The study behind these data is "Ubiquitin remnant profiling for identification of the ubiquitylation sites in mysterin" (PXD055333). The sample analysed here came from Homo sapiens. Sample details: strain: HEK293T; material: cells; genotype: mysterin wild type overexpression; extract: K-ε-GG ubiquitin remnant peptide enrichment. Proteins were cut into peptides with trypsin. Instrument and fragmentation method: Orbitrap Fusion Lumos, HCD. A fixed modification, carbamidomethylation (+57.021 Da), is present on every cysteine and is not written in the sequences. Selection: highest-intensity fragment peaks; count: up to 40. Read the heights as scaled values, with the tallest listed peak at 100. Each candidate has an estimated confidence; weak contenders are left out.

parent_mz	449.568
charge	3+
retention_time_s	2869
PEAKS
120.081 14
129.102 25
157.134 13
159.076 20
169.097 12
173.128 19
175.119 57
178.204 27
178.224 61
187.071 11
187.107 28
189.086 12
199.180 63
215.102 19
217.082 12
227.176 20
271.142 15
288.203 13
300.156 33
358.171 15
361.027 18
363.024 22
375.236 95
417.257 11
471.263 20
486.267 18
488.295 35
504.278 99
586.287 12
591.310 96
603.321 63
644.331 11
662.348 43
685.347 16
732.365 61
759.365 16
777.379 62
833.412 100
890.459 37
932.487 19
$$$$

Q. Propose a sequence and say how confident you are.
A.
  VDK[GG]LDASESLR, probability 99%

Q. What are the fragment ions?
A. [(504.278, "y4"), (591.310, "y5"), (375.236, "y3"), (777.379, "y7"), (175.119, "y1"), (662.348, "y6"), (890.459, "y8"), (300.156, "internal-LDA"), (187.107, "a2"), (159.076, "internal-AS"), (215.102, "b2"), (486.267, "y4-H2O"), (685.347, "b5"), (759.365, "y7-H2O"), (358.171, "internal-DK[GG]"), (288.203, "y2"), (217.082, "internal-SE"), (586.287, "internal-DK[GG]LD"), (189.086, "internal-SE-CO"), (187.071, "internal-DA"), (644.331, "y6-H2O")]

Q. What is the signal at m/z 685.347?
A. The peak at m/z 685.347 is the ion b5, which here means the first 5 residues (VDKLD), charge 1+.

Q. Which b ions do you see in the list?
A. b2 and b5.

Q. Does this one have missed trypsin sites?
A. None were missed.

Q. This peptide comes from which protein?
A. Clathrin heavy chain 1 (CLTC, Q00610), residues 1610 to 1620.